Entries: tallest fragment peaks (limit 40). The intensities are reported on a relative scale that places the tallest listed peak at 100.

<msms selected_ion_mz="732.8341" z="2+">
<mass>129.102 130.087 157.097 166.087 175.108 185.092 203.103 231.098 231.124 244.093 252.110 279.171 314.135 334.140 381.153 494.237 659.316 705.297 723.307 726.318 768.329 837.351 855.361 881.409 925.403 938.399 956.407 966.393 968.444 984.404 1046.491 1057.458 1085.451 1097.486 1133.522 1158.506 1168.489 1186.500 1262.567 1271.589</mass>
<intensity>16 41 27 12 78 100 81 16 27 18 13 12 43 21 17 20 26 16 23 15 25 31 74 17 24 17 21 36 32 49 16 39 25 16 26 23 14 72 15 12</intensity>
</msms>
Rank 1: TTESGSDKHNEIF
P(correct): 0.99
Modifications: none
Chemical formula: C61H93N17O25
Intensity explained: 55%
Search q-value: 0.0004
Protein match: Enoyl-CoA hydratase domain-containing protein 3, mitochondrial (ech-2, D1MN80)
Position in protein: 99-111
Neutral mass: 1463.654 Da
Order not shown by the fragments: G5-K8, H9-N10
Peaks accounted for:
y1	166.087
y2	279.171
y5	659.316
y9	1046.491
y10	1133.522
y11	1262.567
b2	203.103
b10	1057.458
b11	1186.500
b2-H2O	185.092
b3-H2O	314.135
b9-H2O	925.403
b11-H2O	1168.489
a2	175.108
a11	1158.506
internal-TE	231.098
internal-NE	244.093
internal-HN	252.110
internal-HNE	381.153
internal-HNEI	494.237

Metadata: The biological material was derived from Caenorhabditis elegans. Proteolysis: chymotrypsin.